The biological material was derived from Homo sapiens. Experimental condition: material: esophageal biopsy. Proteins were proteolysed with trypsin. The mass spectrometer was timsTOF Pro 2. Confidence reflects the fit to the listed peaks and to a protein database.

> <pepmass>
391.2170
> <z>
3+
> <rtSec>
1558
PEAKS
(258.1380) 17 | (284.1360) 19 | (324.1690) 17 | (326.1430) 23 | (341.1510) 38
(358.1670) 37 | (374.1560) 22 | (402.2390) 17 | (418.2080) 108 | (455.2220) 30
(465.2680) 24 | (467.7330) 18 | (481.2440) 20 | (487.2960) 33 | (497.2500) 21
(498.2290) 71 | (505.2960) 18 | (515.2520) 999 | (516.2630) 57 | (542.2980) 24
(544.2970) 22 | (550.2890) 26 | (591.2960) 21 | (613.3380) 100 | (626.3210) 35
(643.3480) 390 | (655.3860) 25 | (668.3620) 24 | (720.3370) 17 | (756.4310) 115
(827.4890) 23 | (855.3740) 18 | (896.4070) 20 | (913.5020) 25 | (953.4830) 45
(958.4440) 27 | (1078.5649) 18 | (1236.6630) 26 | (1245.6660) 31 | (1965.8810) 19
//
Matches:
1. SLGSALKPGEGR [0.90]
Modifications: none
Chemical formula: C49H86N16O17
Monoisotopic mass: 1170.6357 Da
Precursor mass error: -5.6 ppm
Organism: Homo sapiens
Measured neutral mass: 1170.629 Da
Stretches of unproven order: S1-G3, S4-A5, G9-R12
Ions assigned: 418.21: y4; 515.25: y5; 643.35: y6; 756.43: y7; 258.14: b3; 497.25: y5-18; 498.23: y5-17; 626.32: y6-17